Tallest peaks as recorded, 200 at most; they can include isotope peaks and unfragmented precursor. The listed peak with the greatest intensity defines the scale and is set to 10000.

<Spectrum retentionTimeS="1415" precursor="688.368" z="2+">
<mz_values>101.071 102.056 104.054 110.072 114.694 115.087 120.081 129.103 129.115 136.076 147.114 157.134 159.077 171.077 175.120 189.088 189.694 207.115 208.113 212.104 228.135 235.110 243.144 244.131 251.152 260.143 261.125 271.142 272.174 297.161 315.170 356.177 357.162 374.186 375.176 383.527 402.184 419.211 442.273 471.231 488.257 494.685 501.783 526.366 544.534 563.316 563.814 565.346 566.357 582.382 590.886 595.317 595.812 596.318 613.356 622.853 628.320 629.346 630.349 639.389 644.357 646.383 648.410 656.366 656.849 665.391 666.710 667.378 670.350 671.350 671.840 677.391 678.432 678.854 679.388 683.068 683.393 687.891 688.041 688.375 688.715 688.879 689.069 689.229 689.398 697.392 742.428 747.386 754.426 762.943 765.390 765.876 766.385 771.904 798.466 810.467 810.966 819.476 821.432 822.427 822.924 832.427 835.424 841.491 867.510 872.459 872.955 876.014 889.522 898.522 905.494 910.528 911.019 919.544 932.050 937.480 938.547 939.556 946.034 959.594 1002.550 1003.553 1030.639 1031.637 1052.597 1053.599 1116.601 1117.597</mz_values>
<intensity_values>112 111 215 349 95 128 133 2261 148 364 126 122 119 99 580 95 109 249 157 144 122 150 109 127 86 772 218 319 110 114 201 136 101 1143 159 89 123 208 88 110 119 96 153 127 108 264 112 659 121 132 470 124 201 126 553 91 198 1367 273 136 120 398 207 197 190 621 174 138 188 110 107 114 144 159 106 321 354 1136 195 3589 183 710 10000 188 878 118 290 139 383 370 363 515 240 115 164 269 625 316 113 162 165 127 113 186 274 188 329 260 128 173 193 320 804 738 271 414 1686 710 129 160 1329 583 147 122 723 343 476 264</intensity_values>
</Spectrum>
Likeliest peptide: MKNPYLPLPM(+15.99)R
Confidence: high
Mods: oxidation on M10; Calculated monoisotopic mass: 1374.7152 Da; Matched intensity: 27%; Protein match: NAD(P)H-flavin reductase (SAMN02745219_00969, A0A1M6DM10); Residues: 1-11
Identified fragments:
104.054 Imm-M
129.115 Imm-R
136.076 Imm-Y
175.120 y1
260.143 b2
315.170 y5²⁺
356.177 b3-H2O
357.162 b3-NH3
374.186 b3
402.184 y3-NH3
419.211 y3
471.231 b4
501.783 y8²⁺
565.346 y5-CH4SO
622.853 y10²⁺
629.346 y5
630.349 y5 isotope
656.366 p-CH4SO²⁺
678.432 y6-CH4SO
742.428 y6
747.386 b6
841.491 y7-CH4SO
905.494 y7
938.547 y8-CH4SO
939.556 y8-CH4SO isotope
1002.550 y8
1003.553 y8 isotope
1052.597 y9-CH4SO
1053.599 y9-CH4SO isotope
1116.601 y9
1117.597 y9 isotope

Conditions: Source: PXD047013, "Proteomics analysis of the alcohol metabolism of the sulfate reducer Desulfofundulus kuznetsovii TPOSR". Species of origin: Desulfofundulus sp. TPOSR. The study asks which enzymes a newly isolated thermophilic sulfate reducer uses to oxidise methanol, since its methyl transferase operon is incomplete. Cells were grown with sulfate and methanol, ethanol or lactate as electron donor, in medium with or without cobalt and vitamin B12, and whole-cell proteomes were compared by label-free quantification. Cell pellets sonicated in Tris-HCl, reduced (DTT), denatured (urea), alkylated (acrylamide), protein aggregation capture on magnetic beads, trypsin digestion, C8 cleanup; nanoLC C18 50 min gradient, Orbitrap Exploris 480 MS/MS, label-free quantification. Sample conditions: strain: TPOSR (DSM 110707); genome: GCF_011393055.1; material: cells; treatment: lactate (20 mM) as electron donor; time: mid-exponential phase. Proteolytic enzyme: trypsin. Run on Orbitrap Exploris 480, fragmented with HCD.